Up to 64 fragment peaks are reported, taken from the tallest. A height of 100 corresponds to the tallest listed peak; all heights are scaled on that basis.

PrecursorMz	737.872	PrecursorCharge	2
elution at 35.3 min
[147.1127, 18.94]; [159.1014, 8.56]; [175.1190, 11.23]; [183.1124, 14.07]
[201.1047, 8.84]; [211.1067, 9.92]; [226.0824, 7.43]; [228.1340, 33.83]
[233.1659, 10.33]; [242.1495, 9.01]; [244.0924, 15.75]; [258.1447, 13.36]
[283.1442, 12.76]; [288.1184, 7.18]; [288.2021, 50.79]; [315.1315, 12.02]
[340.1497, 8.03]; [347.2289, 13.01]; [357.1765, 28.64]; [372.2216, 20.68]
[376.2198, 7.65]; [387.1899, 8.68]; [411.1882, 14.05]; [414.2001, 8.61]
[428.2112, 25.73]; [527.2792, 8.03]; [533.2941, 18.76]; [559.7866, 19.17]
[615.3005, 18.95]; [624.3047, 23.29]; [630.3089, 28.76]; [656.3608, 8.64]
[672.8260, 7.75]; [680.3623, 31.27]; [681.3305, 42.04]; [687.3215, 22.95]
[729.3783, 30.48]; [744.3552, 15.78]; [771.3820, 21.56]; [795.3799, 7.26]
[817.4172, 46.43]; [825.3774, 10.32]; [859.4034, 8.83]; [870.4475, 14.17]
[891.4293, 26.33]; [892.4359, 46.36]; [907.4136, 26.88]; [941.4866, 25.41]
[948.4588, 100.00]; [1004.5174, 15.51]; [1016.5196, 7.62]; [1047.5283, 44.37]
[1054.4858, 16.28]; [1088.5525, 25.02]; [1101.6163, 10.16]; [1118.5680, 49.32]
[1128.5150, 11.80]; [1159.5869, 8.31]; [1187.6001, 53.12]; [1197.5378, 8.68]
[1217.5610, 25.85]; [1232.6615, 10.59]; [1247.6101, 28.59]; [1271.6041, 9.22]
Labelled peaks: 147.1127 = y1 +K | 347.2289 = y3 +SI | 533.2941 = y5 +GE | 680.3623 = y6 +F | 817.4172 = y7 +H | 948.4588 = y8 +M | 1047.5283 = y9 +V | 1118.5680 = y10 +A | 559.7866 = y10²⁺ | 1247.6101 = y11 +E | 624.3047 = y11²⁺ | 681.3305 = y12²⁺ +N | 228.1340 = b2 +LN | 357.1765 = b3 +E | 428.2112 = b4 +A | 527.2792 = b5 +V | 795.3799 = b7 +MH | 1128.5150 = b10 +FGE | 615.3005 = y11-H2O²⁺ | 211.1067 = b2-NH3 | 340.1497 = b3-NH3 | 411.1882 = b4-NH3 | 1197.5378 = b11-H2O | 226.0824 = internal NE-H2O | 244.0924 = internal NE | 315.1315 = internal NEA | 387.1899 = internal GESI | 414.2001 = internal NEAV
Proposed peptides:
#1 LNEAVMHFGESIK | very strong, 99%
Mods: none
Elemental formula: C65H103N17O20S
Calculated monoisotopic mass: 1473.7286 Da
Matched intensity: 50%
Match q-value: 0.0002
Taxon: Arabidopsis thaliana
Measured neutral mass: 1473.729 Da
Residues the ladder does not order: G9-E10, S11-I12

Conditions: The material is from Arabidopsis thaliana. Sample conditions: material: cell suspension culture; extract: GSrhino affinity purification, on-bead digest. Digestion was done with trypsin. Instrument | Q Exactive.